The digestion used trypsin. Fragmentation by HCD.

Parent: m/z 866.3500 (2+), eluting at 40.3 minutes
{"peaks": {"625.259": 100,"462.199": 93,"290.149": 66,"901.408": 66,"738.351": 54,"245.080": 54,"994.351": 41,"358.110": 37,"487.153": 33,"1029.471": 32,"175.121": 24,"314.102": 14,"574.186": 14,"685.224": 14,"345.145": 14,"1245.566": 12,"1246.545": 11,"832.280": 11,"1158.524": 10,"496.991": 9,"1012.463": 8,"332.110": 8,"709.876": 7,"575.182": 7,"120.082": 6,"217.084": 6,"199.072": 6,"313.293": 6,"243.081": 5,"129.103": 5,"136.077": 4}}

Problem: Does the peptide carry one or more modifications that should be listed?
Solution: Yes, this peptide carries cyclisation to pyroglutamate on the N-terminus.

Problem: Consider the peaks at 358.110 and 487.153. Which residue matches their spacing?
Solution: The gap comes to 129.043. The residue that fits is glutamate (E), residue mass 129.043.

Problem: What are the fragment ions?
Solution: immonium Y 136.08, y1 175.12, internal ES-H2O 199.07, internal ES 217.08, b2 243.08, internal DE 245.08, y2 290.15, internal DES-H2O 314.10, internal DES 332.11, internal SEQ 345.15, b3 358.11, y4 462.20, b4 487.15, b5 574.19, y5 625.26, b6-H2O 685.22, y6 738.35, y7 901.41, b8 994.35, y8-NH3 1012.46, y8 1029.47, y9 1158.52, y10 1245.57

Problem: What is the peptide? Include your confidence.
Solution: [Gln->pyro-Glu]-QMDESEQYLYGDDR
Reliability: secure

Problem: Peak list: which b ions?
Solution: b2, b3, b4, b5 and b8.

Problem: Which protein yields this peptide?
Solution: Kinesin-associated protein 3 (KIFAP3, Q92845), residues 691 to 704.

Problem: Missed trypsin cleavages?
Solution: There are none.